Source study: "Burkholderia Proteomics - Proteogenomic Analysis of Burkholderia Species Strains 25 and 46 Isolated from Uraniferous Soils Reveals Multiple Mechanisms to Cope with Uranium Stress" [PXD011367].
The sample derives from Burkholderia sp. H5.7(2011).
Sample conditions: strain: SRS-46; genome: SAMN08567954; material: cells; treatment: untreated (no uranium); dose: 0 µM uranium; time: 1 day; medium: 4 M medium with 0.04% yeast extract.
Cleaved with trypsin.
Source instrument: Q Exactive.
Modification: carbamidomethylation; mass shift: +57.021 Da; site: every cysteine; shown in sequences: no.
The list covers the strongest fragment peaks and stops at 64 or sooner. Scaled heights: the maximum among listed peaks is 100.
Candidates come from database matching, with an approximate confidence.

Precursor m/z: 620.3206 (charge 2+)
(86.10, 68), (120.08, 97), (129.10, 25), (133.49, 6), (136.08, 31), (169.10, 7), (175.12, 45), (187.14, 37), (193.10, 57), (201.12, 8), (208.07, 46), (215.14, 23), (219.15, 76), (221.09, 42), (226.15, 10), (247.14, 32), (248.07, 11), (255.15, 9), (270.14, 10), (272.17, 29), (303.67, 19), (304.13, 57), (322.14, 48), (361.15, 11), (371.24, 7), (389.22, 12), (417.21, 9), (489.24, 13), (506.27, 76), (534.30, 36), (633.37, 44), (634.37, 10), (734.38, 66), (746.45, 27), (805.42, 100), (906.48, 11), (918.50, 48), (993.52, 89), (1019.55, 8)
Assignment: GYTLADLPAYR (near certain)
Modifications: none; Formula: C57H86N14O17; Monoisotopic mass: 1238.6295 Da; Precursor error: -2.3 ppm; Matched intensity: 54%; Backbone bonds with an ion: 6 of 10; Residues whose order the peaks leave open: G1-Y2, D6-L7, P8-Y10
Annotated peaks: L/I immonium = 86.10, Y immonium = 136.08, PA internal = 169.10, y(1) = 175.12, TL-28 internal = 187.14, a(2) = 193.10, TL internal = 215.14, b(2) = 221.09, b(3)-18 = 304.13, b(3) = 322.14, b(4)-18 = 417.21, y(4)-17 = 489.24, b(5) = 506.27, b(7) = 734.38, y(7) = 805.42, y(8) = 918.50, y(9) = 1019.55